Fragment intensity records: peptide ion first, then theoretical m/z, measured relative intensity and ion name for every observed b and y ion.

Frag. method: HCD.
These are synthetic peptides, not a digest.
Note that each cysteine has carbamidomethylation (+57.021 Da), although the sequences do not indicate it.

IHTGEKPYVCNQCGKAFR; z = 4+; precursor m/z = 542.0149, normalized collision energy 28
175.119	2	y1
251.150	39	b2
289.674	1	y5^2+
322.187	2	y2
352.198	5	b3
369.689	2	y6^2+
382.208	1	b7^2+
393.224	8	y3
409.219	1	b4
433.719	1	y7^2+
463.740	1	b8^2+
476.563	1	b12^3+
490.740	2	y8^2+
500.568	20	y12^3+
513.274	2	b9^2+
521.319	1	y4
538.262	29	b5
543.266	4	y13^3+
570.755	13	y9^2+
578.341	8	y5
586.280	1	y14^3+
593.290	2	b10^2+
605.287	12	y15^3+
620.290	14	y10^2+
638.970	100	y16^3+
650.311	3	b11^2+
664.314	1	b17^3+
666.357	4	b6
684.656	6	y17^3+
701.821	7	y11^2+
714.340	1	b12^2+
738.372	6	y6
750.348	34	y12^2+
814.395	3	y13^2+
866.430	2	y7
907.427	1	y15^2+
980.473	1	y8
1140.504	2	y9

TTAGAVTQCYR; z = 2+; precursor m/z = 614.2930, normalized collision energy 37
175.119	37	y1
203.103	20	b2
338.182	10	y2
498.213	15	y3
626.271	22	y4
727.319	100	y5
826.388	67	y6
897.425	23	y7
954.446	91	y8
1025.483	83	y9

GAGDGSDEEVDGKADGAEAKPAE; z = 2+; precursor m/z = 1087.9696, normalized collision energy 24
219.098	4	y2
301.114	4	b4
316.150	92	y3
444.245	19	y4
515.282	24	y5
560.195	14	b7
644.325	7	y6
689.237	8	b8
772.384	64	y8
808.376	5	y16^2+
818.280	12	b9
830.832	4	b18^2+
865.889	7	y17^2+
866.351	19	b19^2+
887.411	27	y9
909.405	4	y18^2+
917.348	30	b10
930.398	100	b20^2+
937.916	90	y19^2+
958.448	22	y10
978.924	8	b21^2+
995.430	9	y20^2+
1014.443	43	b22^2+
1023.940	30	y21^2+
1032.375	60	b11
1143.564	60	y12
1217.492	11	b13
1258.591	32	y13
1288.529	20	b14
1357.659	10	y14
1403.556	36	b15
1531.614	4	b17
1615.745	8	y16
1660.657	8	b18
1731.694	7	b19

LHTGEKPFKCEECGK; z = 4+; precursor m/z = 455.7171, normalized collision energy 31
147.113	22	y1
204.134	20	y2
251.150	84	b2
352.198	14	b3
364.165	32	y3
385.504	48	y9^3+
391.644	9	y6^2+
428.202	12	y10^3+
490.223	10	y12^3+
493.208	16	y4
523.906	39	y13^3+
529.226	36	y8^2+
538.262	21	b5
569.592	36	y14^3+
577.752	100	y9^2+
622.250	15	y5
641.800	10	y10^2+
666.357	5	b6
706.321	6	y11^2+
734.832	14	y12^2+
782.281	35	y6
785.355	7	y13^2+
910.376	18	y7
1057.444	6	y8

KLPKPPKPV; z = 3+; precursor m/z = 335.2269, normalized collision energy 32
118.086	2	y1
215.139	100	y2
220.647	1	y4^2+
242.186	4	b2
269.173	14	y5^2+
282.697	1	b5^2+
339.239	7	b3
343.234	7	y3
381.747	3	y7^2+
440.287	15	y4
467.334	1	b4
537.340	67	y5
661.440	1	b6
665.434	3	y6
762.487	1	y7

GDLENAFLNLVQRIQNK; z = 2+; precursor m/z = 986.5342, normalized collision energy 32
147.113	41	y1
261.156	42	y2
286.140	22	b3
389.214	14	y3
415.182	7	b4
502.298	10	y4
600.262	36	b6
658.399	32	y5
686.907	9	y11^2+
747.331	11	b7
779.447	23	y13^2+
786.458	52	y6
843.968	10	y14^2+
885.526	51	y7
900.510	23	y15^2+
998.611	34	y8
1087.542	16	b10
1112.653	100	y9
1225.738	84	y10
1372.806	75	y11
1443.843	27	y12
1470.770	16	b13
1557.886	19	y13
1711.913	14	b15

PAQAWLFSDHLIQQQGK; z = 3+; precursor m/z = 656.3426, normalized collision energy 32
147.113	37	y1
169.097	68	b2
204.134	37	y2
297.156	100	b3
332.193	16	y3
368.193	36	b4
460.251	14	y4
476.272	22	y8^2+
554.272	14	b5
577.275	25	b10^2+
588.310	30	y5
633.817	10	b11^2+
650.836	32	y11^2+
667.356	9	b6
701.394	43	y6
707.378	43	y12^2+
754.388	9	b13^2+
800.418	38	y13^2+
814.478	28	y7
818.418	9	b14^2+
835.936	52	y14^2+
899.965	36	y15^2+
935.484	41	y16^2+
951.537	22	y8
1016.484	13	b9
1066.564	9	y9
1153.596	24	y10
1300.664	25	y11
1413.749	11	y12

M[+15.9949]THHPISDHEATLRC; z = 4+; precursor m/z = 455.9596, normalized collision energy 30
179.048	19	y1
249.090	5	b2
262.108	4	b4^2+
335.150	22	y2
358.159	20	b9^3+
386.149	15	b3
401.173	10	b10^3+
410.692	6	b7^2+
433.543	48	y11^3+
443.714	22	y7^2+
448.234	30	y3
468.206	12	b8^2+
479.230	11	y12^3+
501.227	5	y8^2+
523.208	15	b4
524.916	24	y13^3+
536.735	12	b9^2+
544.743	55	y9^2+
549.281	82	y4
558.599	7	y14^3+
601.285	27	y10^2+
620.318	100	y5
649.812	66	y11^2+
718.341	9	y12^2+
749.361	36	y6
886.420	6	y7
935.404	7	b8
1088.479	7	y9

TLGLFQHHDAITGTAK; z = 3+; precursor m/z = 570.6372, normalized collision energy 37
147.113	80	y1
215.139	100	b2
218.150	41	y2
272.160	30	b3
457.241	46	y9^2+
477.267	34	y5
661.388	32	y7
663.333	28	y12^2+
748.386	64	y14^2+
776.415	33	y8
913.474	62	y9
1050.533	48	y10

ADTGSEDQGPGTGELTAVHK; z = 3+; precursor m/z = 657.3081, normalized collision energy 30
147.113	36	y1
187.071	100	b2
284.172	82	y2
288.119	34	b3
334.708	16	y6^2+
345.140	10	b4
383.240	35	y3
427.740	15	y8^2+
432.173	11	b5
454.277	30	y4
478.264	16	y9^2+
561.215	7	b6
583.812	72	y12^2+
647.841	29	y13^2+
668.409	53	y6
676.242	6	b7
705.355	36	y14^2+
769.876	21	y15^2+
797.452	23	y7
813.392	33	y16^2+
841.903	54	y17^2+
854.473	91	y8
861.322	8	b9
892.427	48	y18^2+
955.521	20	y9
1012.542	24	y10
1109.595	43	y11
1166.616	46	y12

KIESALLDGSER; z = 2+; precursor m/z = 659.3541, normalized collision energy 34
175.119	22	y1
242.186	15	b2
304.162	2	y2
371.229	12	b3
391.194	2	y3
448.215	94	y4
458.261	3	b4
529.298	6	b5
563.242	25	y5
642.382	5	b6
676.326	34	y6
755.466	3	b7
789.410	34	y7
860.447	24	y8
870.493	4	b8
947.479	53	y9
1014.547	1	b10
1076.522	100	y10
1189.606	35	y11

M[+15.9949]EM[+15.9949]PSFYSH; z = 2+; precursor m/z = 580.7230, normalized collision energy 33
156.077	92	y1
243.109	51	y2
277.085	53	b2
369.166	18	y6^2+
406.172	22	y3
424.121	30	b3
442.684	12	y7^2+
553.241	20	y4
640.273	18	y5
737.325	100	y6
884.361	13	y7

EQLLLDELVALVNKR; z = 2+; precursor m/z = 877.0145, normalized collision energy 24
175.119	30	y1
258.108	62	b2
303.214	18	y2
371.193	100	b3
417.257	66	y3
484.277	74	b4
516.325	50	y4
597.361	23	b5
629.409	39	y5
700.446	85	y6
712.388	18	b6
799.515	67	y7
841.430	14	b7
912.599	16	y8
954.514	14	b8
1041.641	26	y9
1053.583	15	b9
1156.668	54	y10
1269.753	26	y11

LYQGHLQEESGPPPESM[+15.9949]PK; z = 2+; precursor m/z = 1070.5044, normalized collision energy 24
244.166	66	y2
599.294	44	b5
712.378	100	b6
801.381	29	y7
839.891	31	y15^2+
840.436	38	b7
898.434	67	y8
932.431	88	y17^2+
955.455	39	y9
1042.487	46	y10
1098.521	56	b9
1171.530	34	y11
1185.553	28	b10
1242.575	79	b11
1428.631	48	y13